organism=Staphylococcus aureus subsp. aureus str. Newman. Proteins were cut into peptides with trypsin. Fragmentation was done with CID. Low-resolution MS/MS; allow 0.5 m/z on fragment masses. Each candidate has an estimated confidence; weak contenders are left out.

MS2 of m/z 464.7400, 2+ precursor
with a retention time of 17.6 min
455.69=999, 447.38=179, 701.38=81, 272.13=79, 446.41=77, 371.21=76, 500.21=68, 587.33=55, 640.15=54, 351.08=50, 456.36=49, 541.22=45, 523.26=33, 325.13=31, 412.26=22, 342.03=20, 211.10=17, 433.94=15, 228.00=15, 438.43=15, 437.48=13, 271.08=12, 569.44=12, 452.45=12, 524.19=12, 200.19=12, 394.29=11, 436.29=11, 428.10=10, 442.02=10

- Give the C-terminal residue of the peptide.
  R, that is, arginine.

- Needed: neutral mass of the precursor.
  The expression (m/z − 1.00728) × 2 evaluates to 927.465 Da.

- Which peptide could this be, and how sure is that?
  #1 QVNSEVSR[+10.0083] [0.99]

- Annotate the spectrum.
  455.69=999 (prec-18(2+)), 447.38=179 (unknown), 701.38=81 (y6), 272.13=79 (y2), 446.41=77 (unknown), 371.21=76 (y3), 500.21=68 (y4), 587.33=55 (y5), 640.15=54 (b6-17), 351.08=50 (y6(2+)), 456.36=49 (unknown), 541.22=45 (b5-17), 523.26=33 (unknown), 325.13=31 (b3-17), 412.26=22 (b4-17), 342.03=20 (unknown), 211.10=17 (unknown), 433.94=15 (unknown), 228.00=15 (unknown), 438.43=15 (unknown), 437.48=13 (unknown), 271.08=12 (unknown), 569.44=12 (unknown), 452.45=12 (unknown), 524.19=12 (unknown), 200.19=12 (unknown), 394.29=11 (unknown), 436.29=11 (unknown), 428.10=10 (unknown), 442.02=10 (unknown)